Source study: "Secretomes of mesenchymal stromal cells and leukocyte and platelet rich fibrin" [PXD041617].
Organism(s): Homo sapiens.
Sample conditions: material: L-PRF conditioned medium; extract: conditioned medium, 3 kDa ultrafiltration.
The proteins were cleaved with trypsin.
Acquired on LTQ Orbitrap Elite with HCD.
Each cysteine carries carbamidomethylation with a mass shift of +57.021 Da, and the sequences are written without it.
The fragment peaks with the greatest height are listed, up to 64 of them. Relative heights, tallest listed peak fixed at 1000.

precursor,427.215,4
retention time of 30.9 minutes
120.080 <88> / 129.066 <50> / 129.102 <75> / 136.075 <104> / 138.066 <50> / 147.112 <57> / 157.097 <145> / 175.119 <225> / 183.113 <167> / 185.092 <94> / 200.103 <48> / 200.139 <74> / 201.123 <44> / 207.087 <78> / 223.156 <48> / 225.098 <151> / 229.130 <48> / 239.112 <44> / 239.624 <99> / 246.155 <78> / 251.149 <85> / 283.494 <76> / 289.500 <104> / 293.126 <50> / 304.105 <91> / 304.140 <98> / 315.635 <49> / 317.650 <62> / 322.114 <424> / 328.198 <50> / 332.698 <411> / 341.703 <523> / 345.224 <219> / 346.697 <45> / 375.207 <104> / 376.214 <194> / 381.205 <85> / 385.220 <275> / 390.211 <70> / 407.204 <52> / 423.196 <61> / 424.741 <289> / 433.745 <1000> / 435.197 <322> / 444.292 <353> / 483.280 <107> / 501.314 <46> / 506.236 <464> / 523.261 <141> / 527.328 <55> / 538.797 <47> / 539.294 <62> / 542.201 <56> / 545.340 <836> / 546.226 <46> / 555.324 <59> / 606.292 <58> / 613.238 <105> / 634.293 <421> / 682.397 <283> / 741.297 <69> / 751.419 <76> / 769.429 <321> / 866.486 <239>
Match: DCH(ox)LAQVPSHTVVAR
Certainty: 70%
Also possible: something else (prob. 30%)
Ion assignments:
| m/z | ion |
|---|---|
| 157.097 | internal PS-CO |
| 175.119 | y1 |
| 183.113 | internal TV-H2O |
| 185.092 | internal PS |
| 200.103 | internal AQ |
| 201.123 | internal TV |
| 207.087 | internal SH-H2O |
| 225.098 | internal SH |
| 229.130 | y2-NH3 |
| 239.112 | internal HT |
| 246.155 | y2 |
| 289.500 | y8^3 |
| 328.198 | y3-NH3 |
| 332.698 | y6-H2O^2 |
| 341.703 | y6^2 |
| 345.224 | y3 |
| 376.214 | y7-H2O^2 |
| 385.220 | y7^2 |
| 423.196 | internal PSHT |
| 424.741 | y8-H2O^2 |
| 433.745 | y8^2 |
| 444.292 | y4 |
| 483.280 | y9^2 |
| 527.328 | y5-H2O |
| 538.797 | y10-NH3^2 |
| 542.201 | b4 |
| 545.340 | y5 |
| 613.238 | b5 |
| 682.397 | y6 |
| 741.297 | b6 |
| 751.419 | y7-H2O |
| 769.429 | y7 |
| 866.486 | y8 |